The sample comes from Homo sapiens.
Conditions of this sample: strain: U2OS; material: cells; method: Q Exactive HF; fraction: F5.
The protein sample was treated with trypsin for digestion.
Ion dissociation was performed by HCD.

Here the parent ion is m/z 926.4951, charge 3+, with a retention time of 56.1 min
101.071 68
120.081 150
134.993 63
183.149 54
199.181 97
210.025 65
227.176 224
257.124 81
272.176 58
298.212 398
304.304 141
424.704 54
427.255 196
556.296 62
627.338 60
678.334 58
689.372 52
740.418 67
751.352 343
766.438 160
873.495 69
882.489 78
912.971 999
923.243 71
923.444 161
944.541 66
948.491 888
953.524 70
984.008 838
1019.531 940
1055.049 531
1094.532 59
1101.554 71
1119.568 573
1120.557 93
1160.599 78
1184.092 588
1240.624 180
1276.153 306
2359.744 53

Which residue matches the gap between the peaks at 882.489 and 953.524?
The two peaks differ by 71.035; this matches alanine (A), residue mass 71.037.

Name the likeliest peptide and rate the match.
LLALEEAAAAPARDGPASEAALQLLC(+57.02)R [very high, 99%]

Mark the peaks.
Q immonium 101.071 | a2 199.181 | b2 227.176 | b3 298.212 | internal-LALE 427.255 | y5 689.372 | b7 740.418 | y7 873.495 | b9 882.489 | y17^2 912.971 | y8 944.541 | y18^2 948.491 | b10 953.524 | y19^2 984.008 | y20^2 1019.531 | y21^2 1055.049 | y22^2 1119.568 | y10 1160.599 | y23^2 1184.092 | y24^2 1240.624 | y25^2 1276.153